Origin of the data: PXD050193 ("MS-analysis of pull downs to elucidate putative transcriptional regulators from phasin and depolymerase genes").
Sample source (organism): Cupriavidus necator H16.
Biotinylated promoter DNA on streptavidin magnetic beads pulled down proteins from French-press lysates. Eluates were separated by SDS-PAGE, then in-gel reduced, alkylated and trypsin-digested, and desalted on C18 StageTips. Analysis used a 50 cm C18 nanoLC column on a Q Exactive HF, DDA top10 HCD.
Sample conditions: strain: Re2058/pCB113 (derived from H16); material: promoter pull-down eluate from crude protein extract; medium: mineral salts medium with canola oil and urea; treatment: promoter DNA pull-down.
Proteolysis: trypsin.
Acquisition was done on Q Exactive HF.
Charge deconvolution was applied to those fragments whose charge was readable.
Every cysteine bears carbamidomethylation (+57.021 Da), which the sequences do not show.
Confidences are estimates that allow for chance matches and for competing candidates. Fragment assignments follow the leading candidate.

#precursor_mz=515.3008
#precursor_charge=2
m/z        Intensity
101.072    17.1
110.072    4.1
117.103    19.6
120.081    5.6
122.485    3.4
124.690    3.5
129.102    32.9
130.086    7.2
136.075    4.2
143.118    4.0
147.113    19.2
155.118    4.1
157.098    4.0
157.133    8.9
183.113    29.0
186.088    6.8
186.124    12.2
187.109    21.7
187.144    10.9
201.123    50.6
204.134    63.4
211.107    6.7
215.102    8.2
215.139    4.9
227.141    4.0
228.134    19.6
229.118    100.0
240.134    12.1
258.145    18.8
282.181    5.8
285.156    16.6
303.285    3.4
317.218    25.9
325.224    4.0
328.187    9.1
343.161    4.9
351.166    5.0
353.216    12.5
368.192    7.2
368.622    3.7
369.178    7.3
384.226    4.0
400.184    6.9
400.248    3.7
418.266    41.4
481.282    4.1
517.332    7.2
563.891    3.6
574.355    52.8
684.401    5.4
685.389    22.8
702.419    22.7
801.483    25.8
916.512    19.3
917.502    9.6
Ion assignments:
- y1 +K, 147.113
- y2 +G, 204.134
- y3 +I, 317.218
- y4 +T, 418.266
- y5 +V, 517.332
- y6 +G, 574.355
- y7 +Q, 702.419
- y8 +V, 801.483
- y9 +D, 916.512
- b2 +ID, 229.118
- b3 +V, 328.187
- y1-H2O, 129.102
- y1-NH3, 130.086
- y2-H2O, 186.124
- y2-NH3, 187.109
- y7-H2O, 684.401
- y7-NH3, 685.389
- b2-H2O, 211.107
- a2, 201.123
- int. GV, 157.098
- int. QG, 186.088
- int. TI-CO, 187.144
- int. DV, 215.102
- int. TI, 215.139
- int. VQ, 228.134
- int. GVT-H2O, 240.134
- int. GVT, 258.145
- int. VQG, 285.156
- int. DVQ, 343.161
- int. VQGV, 384.226
- int. DVQG, 400.184
- immonium Q, 101.072
First choice: IDVQGVTIGK
Probability correct: 0.99
Modifications: none; Formula: C45H80N12O15; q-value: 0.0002; Species: Cupriavidus necator; Measured neutral mass: 1028.587 Da